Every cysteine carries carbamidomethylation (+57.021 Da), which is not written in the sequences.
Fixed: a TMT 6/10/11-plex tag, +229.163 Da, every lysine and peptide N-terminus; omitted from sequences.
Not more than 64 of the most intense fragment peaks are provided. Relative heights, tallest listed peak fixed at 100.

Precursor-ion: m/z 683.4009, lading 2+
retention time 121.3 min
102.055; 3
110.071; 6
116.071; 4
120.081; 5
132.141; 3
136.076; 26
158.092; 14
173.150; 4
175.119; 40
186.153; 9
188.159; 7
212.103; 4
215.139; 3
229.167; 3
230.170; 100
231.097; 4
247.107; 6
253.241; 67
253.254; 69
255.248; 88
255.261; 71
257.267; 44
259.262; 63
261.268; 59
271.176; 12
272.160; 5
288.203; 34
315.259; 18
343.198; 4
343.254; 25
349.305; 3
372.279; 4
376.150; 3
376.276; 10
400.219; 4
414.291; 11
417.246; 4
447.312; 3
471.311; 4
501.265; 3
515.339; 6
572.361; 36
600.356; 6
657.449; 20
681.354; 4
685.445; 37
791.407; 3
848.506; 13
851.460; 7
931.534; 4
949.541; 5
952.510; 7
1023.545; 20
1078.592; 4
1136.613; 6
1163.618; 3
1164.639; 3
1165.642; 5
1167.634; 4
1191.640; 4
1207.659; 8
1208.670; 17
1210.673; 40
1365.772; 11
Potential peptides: {"LATGIYTELR": 0.99}
Elemental formula: C59[13C]4H105N14[15N]O18
Monoisotopic mass: 1364.7867 Da
Explained intensity: 41%
Source protein: Mannosyl-oligosaccharide glucosidase (MGAL_10B082027, A0A8B6FVC7)
Location: 762-771
Observed mass: 1364.787 Da
Order not fixed by the main ion series: none
What each peak is: 102.055 is E immonium, 136.076 is Y immonium, 158.092 is y1-NH3, 175.119 is y1, 230.170 is intact tag, 271.176 is y2-NH3, 272.160 is int. TGI, 288.203 is y2, 315.259 is a1, 343.198 is int. ATGI, 343.254 is b1, 400.219 is y3-NH3, 414.291 is b2, 417.246 is y3, 501.265 is y4-NH3, 515.339 is b3, 572.361 is b4, 657.449 is a5, 681.354 is y5, 685.445 is b5, 848.506 is b6, 851.460 is y7, 952.510 is y8, 1023.545 is y9, 1078.592 is b8

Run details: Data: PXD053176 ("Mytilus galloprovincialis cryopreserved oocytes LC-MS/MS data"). Species sampled: Mytilus galloprovincialis. Experimental condition: material: oocytes; multiplexed conditions: seawater control, DMSO 1.5 M, ethylene glycol 1.5 M, each cryoprotectant with flash freezing or monitored slow freezing; fraction: 5. Protein cleavage by trypsin. Acquisition instrument: LTQ Orbitrap Elite.